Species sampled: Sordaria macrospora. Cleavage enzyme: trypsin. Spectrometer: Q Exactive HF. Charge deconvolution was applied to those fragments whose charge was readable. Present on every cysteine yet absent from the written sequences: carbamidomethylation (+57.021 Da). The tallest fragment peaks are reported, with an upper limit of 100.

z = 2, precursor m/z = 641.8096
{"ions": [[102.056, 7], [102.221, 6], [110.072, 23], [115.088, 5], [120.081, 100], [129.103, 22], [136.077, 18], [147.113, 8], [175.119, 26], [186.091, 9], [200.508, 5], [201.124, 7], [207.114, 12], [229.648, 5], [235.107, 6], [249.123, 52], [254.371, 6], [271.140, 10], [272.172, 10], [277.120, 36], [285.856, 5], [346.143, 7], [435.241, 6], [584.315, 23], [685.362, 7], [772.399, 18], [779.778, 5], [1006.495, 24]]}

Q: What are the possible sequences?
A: FESFSTPNTPR (0.99)

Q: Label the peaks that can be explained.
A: imm. E (102.06); imm. F (120.08); y1 (175.12); int(SF-CO) (207.11); int(SF) (235.11); a2 (249.12); y2 (272.17); b2 (277.12); b3-H2O (346.14); y5 (584.32); y6 (685.36); y7 (772.40); y9 (1006.50)

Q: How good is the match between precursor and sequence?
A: Calculation gives m/z 641.8068, hence an error of +4.4 ppm.

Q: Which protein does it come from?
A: Phospholipase D1 (SMACR_06126, A0A8S9A2T9), residues 249 to 259.

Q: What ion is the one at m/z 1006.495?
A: Ion y9 is the peak at m/z 1006.495: the last 9 residues (SFSTPNTPR), charge 1+.

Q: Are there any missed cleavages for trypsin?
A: Zero missed sites.